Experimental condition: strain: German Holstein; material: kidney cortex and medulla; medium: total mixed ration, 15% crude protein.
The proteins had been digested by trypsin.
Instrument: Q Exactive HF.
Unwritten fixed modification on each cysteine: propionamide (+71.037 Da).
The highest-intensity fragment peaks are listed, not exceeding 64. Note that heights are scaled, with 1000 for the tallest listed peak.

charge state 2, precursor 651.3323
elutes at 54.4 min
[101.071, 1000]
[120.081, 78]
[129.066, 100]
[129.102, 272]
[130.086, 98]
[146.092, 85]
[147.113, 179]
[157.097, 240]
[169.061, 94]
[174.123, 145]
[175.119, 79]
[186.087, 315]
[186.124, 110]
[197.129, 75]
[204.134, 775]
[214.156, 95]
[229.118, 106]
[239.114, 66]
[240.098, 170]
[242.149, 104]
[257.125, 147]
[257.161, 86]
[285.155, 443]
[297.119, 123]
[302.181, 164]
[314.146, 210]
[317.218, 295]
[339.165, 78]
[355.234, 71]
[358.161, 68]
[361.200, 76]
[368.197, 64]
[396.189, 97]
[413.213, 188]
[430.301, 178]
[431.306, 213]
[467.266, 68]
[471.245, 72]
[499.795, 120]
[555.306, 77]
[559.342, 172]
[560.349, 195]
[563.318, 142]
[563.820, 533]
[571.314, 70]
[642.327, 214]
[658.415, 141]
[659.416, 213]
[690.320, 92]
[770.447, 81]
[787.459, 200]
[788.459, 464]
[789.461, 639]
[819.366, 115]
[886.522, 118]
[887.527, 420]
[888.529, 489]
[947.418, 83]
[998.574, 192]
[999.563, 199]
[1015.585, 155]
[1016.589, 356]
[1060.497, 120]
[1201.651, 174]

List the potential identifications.
QLLQEAEEWR (strong, 90%)

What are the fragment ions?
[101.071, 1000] a1
[120.081, 78] unknown
[129.066, 100] unknown
[129.102, 272] unknown
[130.086, 98] unknown
[146.092, 85] unknown
[147.113, 179] unknown
[157.097, 240] unknown
[169.061, 94] unknown
[174.123, 145] unknown
[175.119, 79] y1
[186.087, 315] unknown
[186.124, 110] unknown
[197.129, 75] unknown
[204.134, 775] unknown
[214.156, 95] a2
[229.118, 106] unknown
[239.114, 66] unknown
[240.098, 170] unknown
[242.149, 104] b2
[257.125, 147] unknown
[257.161, 86] unknown
[285.155, 443] unknown
[297.119, 123] unknown
[302.181, 164] unknown
[314.146, 210] unknown
[317.218, 295] unknown
[339.165, 78] unknown
[355.234, 71] b3
[358.161, 68] unknown
[361.200, 76] y2
[368.197, 64] unknown
[396.189, 97] unknown
[413.213, 188] unknown
[430.301, 178] unknown
[431.306, 213] unknown
[467.266, 68] unknown
[471.245, 72] unknown
[499.795, 120] unknown
[555.306, 77] unknown
[559.342, 172] unknown
[560.349, 195] unknown
[563.318, 142] unknown
[563.820, 533] unknown
[571.314, 70] unknown
[642.327, 214] parent-18^2+
[658.415, 141] unknown
[659.416, 213] unknown
[690.320, 92] y5
[770.447, 81] unknown
[787.459, 200] unknown
[788.459, 464] unknown
[789.461, 639] unknown
[819.366, 115] y6
[886.522, 118] unknown
[887.527, 420] unknown
[888.529, 489] unknown
[947.418, 83] y7
[998.574, 192] unknown
[999.563, 199] unknown
[1015.585, 155] unknown
[1016.589, 356] unknown
[1060.497, 120] y8
[1201.651, 174] unknown
Probably co-isolated: VGQQVEVELLGK, 2+, precursor 649.87. Ions: y1 147.113, b2 157.097, y2 204.134, b3 285.155, y3 317.218, b4 413.213, y4 430.301, y5 559.342, y6 658.415, y7 787.459, y8 886.522